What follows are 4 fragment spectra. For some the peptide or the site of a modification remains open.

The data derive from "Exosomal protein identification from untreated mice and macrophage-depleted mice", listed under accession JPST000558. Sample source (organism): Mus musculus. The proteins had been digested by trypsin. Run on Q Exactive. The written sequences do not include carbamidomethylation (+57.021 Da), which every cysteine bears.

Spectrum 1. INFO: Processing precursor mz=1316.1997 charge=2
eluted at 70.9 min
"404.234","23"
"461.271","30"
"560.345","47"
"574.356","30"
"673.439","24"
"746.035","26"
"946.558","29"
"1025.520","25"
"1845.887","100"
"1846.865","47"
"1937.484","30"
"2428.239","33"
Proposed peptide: SLDEVSQPAQELKRGSIM(+15.99)ALAVGSK with an M+1 precursor, 50%; else SLDEVSQP(+15.99)AQELKRGSIMALAVGSK with an M+1 precursor, 5%; else none of these, 45%
Positional isomers that this scan does not fully resolve.
Peaks accounted for, assuming the first:
| m/z | ion |
|---|---|
| 461.27 | y5 |
| 574.36 | y6 |

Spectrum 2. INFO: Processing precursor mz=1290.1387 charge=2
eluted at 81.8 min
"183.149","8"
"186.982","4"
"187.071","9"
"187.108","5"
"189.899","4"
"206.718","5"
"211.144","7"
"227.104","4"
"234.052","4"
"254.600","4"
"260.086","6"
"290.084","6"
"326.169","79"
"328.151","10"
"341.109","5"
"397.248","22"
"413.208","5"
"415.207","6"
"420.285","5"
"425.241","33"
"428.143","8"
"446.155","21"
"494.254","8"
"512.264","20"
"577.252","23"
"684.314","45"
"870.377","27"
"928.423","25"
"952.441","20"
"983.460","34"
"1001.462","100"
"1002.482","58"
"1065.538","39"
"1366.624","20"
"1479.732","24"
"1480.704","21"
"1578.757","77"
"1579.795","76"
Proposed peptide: KYFPETWIWDLVPLDVSGDGEL, 90%
Monoisotopic mass: 2578.2632 Da
Matched intensity: 50%
Order taken from the database: K1-W7, W9-D10, P13-V16, S17-L22
Peaks accounted for:
| m/z | ion |
|---|---|
| 1001.46 | y10 |
| 326.17 | int(PLD) |
| 1578.76 | b12 |
| 1065.54 | b8 |
| 983.46 | y10-H2O |
| 1479.73 | b11 |
| 577.25 | y6 |
| 512.26 | int(PLDVS) |
| 952.44 | b7 |
| 1366.62 | b10 |
| 260.09 | int(SGD) |

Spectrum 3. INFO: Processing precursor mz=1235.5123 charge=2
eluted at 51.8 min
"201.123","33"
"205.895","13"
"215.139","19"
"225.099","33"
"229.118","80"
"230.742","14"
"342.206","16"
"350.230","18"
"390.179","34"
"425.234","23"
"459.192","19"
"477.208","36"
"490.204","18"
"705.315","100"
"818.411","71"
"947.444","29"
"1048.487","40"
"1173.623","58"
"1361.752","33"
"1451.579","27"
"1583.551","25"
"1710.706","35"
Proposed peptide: EVITSDDGSDCGDATELDISHSF, 90%
Monoisotopic mass: 2469.0126 Da
Matched intensity: 73%
Order taken from the database: E1-V2, T4-D7, G8-A14, D18-I19, H21-F23
Peaks accounted for:
| m/z | ion |
|---|---|
| 705.32 | y6 |
| 229.12 | b2 |
| 818.41 | y7 |
| 1048.49 | y9 |
| 477.21 | y4 |
| 1710.71 | y16 |
| 390.18 | y3 |
| 225.10 | int(SH) |
| 201.12 | a2 |
| 947.44 | y8 |
| 425.23 | b4-H2O |
| 459.19 | y4-H2O |
| 215.14 | int(IT) |
| 342.21 | b3 |

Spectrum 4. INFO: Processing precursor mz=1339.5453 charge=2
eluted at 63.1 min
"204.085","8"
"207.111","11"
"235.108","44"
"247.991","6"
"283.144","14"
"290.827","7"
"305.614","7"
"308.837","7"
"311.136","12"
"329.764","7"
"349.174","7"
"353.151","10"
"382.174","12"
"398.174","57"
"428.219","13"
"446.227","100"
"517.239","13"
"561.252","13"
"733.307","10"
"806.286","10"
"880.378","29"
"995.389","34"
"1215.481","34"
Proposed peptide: YAYFIGGDAGDAFDGYDFGDDPSDK, 90%
Monoisotopic mass: 2677.0769 Da
Matched intensity: 76%
Order taken from the database: Y1-A2, F4-D14, G15-Y16, G19-D20, S23-K25
Peaks accounted for:
| m/z | ion |
|---|---|
| 446.23 | y4 |
| 398.17 | b3 |
| 235.11 | b2 |
| 995.39 | y9 |
| 1215.48 | y11 |
| 880.38 | y8 |
| 561.25 | y5 |
| 428.22 | y4-H2O |
| 207.11 | a2 |
| 733.31 | y7 |
| 349.17 | y3 |